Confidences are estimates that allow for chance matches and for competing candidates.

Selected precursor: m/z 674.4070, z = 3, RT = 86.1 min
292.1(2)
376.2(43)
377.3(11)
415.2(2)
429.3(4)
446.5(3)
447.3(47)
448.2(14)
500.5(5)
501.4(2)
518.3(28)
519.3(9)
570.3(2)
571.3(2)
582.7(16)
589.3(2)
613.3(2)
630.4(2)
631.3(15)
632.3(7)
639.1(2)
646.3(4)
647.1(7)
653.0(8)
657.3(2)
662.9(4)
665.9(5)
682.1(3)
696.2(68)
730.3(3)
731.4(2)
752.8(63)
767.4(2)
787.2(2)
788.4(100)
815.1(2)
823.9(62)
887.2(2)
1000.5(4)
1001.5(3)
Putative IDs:
#1 (tmt)-IQVTTDLYQVLAAK(tmt) (almost certain, 99%)
Modifications: a TMT 6/10/11-plex tag on the N-terminus and a TMT 6/10/11-plex tag on K14; Elemental formula: C87[13C]8H159N19[15N]2O26; Precursor mass error: +0.9 ppm; Share of listed intensity explained: 89%; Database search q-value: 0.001; Residues whose order the peaks leave open: I1-V3, T4-L7
Fragment annotation: {"y1": 376.2, "y1+i": 377.3, "y2": 447.3, "y2+i": 448.2, "y3": 518.3, "y3+i": 519.3, "b3": 570.3, "b8²⁺": 582.7, "y4-H2O": 613.3, "y4": 631.3, "y4+i": 632.3, "b9²⁺": 646.3, "b10²⁺": 696.2, "y5": 730.3, "b11²⁺": 752.8, "b12²⁺": 788.4, "b13²⁺": 823.9, "b7": 1000.5, "b7+i": 1001.5}

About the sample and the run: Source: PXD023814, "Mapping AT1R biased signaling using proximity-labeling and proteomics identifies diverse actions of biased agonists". The sample comes from Homo sapiens. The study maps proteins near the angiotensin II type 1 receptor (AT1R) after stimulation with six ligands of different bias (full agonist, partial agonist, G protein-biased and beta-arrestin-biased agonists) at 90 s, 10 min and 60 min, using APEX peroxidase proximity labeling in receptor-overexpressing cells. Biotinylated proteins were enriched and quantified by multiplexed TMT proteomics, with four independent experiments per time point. Sample details: material: cells (streptavidin-enriched proximity-labeled proteins); genotype: doxycycline-inducible AT1R-APEX overexpression; extract: biotin-streptavidin enrichment; method: TMT multiplexed labeling, Orbitrap. The digest was prepared with trypsin. Note that fragmentation was by CID. Expect fragment mass errors of up to 0.5 m/z.